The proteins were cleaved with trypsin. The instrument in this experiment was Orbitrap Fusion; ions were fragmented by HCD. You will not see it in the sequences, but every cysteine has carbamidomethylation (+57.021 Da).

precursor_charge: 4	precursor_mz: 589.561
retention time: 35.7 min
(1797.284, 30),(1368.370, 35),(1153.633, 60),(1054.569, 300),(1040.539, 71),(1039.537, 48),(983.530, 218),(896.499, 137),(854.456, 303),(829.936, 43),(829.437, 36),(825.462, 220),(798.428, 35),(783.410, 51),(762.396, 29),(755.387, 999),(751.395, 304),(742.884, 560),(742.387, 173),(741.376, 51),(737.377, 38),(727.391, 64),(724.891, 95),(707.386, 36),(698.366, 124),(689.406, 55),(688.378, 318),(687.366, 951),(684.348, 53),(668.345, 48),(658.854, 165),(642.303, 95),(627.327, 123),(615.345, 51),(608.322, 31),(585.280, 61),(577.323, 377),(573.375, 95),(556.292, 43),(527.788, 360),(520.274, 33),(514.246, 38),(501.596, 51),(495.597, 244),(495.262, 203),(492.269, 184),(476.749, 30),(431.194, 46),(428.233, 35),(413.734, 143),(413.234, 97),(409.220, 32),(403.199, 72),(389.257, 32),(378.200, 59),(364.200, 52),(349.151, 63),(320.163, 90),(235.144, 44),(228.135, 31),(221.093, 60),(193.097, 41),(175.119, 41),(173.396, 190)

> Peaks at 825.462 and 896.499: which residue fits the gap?
They sit 71.037 apart, and that matches alanine (A) (residue mass 71.037).

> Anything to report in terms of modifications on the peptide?
Modifications to report: none.

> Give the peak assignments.
175.119 (y1); 573.375 (y5); 825.462 (y7); 413.234 (y7^2+); 896.499 (y8); 983.530 (y9); 492.269 (y9^2+); 1054.569 (y10); 527.788 (y10^2+); 1153.633 (y11); 577.323 (y11^2+); 658.854 (y12^2+); 687.366 (y13^2+); 751.395 (y14^2+); 829.437 (y16^2+); 409.220 (b4); 556.292 (b5); 627.327 (b6); 698.366 (b7); 755.387 (b8); 378.200 (b8^2+); 854.456 (b9); 1039.537 (b11); 520.274 (b11^2+); 742.387 (y14-H2O^2+); 742.884 (y14-NH3^2+); 737.377 (b8-H2O); 727.391 (a8); 193.097 (internal GY-CO); 221.093 (internal GY); 228.135 (internal VQ); 320.163 (internal GYV); 349.151 (internal QGY); 829.936 (y16^2+ isotope)

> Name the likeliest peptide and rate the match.
  ISHAFAAGVQGYVASAHDLATIR (prob. 0.99)

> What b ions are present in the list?
b4, b5, b6, b7, b8, b9 and b11.